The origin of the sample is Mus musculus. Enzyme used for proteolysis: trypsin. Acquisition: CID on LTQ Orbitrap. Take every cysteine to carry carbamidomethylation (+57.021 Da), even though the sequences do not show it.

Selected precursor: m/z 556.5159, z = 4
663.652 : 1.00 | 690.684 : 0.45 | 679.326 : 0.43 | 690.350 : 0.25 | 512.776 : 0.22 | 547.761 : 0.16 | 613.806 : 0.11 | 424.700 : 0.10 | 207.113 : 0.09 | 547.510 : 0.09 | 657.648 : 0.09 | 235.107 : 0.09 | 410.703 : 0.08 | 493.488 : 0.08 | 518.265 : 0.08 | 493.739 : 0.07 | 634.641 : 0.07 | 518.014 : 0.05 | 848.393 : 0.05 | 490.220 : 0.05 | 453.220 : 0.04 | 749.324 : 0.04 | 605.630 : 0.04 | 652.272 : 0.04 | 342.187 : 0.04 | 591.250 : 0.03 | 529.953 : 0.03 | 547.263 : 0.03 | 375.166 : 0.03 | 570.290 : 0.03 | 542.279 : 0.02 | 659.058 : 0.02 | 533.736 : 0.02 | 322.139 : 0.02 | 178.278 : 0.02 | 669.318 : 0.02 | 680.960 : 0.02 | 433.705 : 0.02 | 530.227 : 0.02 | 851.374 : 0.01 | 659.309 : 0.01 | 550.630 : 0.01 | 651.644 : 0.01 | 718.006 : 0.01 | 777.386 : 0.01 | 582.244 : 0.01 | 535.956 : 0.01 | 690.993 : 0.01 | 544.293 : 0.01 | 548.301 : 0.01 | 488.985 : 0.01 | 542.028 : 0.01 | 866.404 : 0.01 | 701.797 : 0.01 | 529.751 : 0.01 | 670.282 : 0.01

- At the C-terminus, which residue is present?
  The residue is lysine (K).

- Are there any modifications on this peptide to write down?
  None.

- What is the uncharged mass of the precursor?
  It is 2222.034 Da, since (m/z − 1.00728) × 4 gives that value.

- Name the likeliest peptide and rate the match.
  AYSSFNPVMSDPNRPPCRK
ID confidence: high, 99%

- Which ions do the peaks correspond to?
  y_17+++ = 663.65 | y_11++ = 679.33 | y_8++ = 512.78 | y_10++ = 613.81 | a_2 = 207.11 | b_2 = 235.11 | y_16+++ = 634.64 | b_8-H2O = 848.39 | y_11+++ = 453.22 | b_7-H2O = 749.32 | y_15+++ = 605.63 | b_6-H2O = 652.27 | y_8+++ = 342.19 | y_9++ = 570.29 | b_3 = 322.14 | internal PVMSD = 530.23 | y_18+++ = 718.01 | y_13++ = 777.39 | b_8 = 866.40 | b_6 = 670.28

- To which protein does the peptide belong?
  Carboxypeptidase E (Cpe, Q00493), residues 284 to 302.

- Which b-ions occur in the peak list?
  b2, b3, b6 and b8.

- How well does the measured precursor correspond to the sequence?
  The theoretical m/z is 556.5163, which gives an error of -0.7 ppm.